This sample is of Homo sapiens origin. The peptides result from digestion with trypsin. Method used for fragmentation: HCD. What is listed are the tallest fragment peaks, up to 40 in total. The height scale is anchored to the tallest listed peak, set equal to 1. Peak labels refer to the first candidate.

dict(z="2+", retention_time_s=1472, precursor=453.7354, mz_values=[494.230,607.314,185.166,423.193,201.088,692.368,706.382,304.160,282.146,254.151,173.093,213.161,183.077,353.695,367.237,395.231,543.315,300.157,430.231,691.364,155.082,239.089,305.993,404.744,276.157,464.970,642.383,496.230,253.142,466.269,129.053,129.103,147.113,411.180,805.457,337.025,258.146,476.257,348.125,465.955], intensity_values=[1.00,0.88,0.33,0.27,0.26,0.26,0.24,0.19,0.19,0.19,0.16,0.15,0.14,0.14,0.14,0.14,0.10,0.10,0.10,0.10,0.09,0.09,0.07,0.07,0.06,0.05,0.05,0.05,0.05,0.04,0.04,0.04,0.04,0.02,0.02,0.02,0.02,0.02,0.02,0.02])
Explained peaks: 129.103 = y_1-H2O | 147.113 = y_1 | 173.093 = a_2 | 183.077 = b_2-H2O | 185.166 = internal VL-CO | 201.088 = b_2 | 213.161 = internal VL | 258.146 = y_2-H2O | 276.157 = y_2 | 282.146 = b_3-H2O | 300.157 = b_3 | 304.160 = y_5 2+ | 348.125 = internal AM[+15.9949]E | 353.695 = y_6 2+ | 395.231 = b_4-H2O | 423.193 = y_3 | 430.231 = y_4-CH4SO | 466.269 = b_5-H2O | 494.230 = y_4 | 543.315 = y_5-CH4SO | 607.314 = y_5 | 642.383 = y_6-CH4SO | 706.382 = y_6
Peptide call: EAVLAM[+15.9949]EK
Confidence: high
Chemical formula: C38H67N9O14S
Calculated mass: 905.4528 Da
Share of listed intensity explained: 78%
Organism: Homo sapiens
Order not shown by the fragments: E1-A2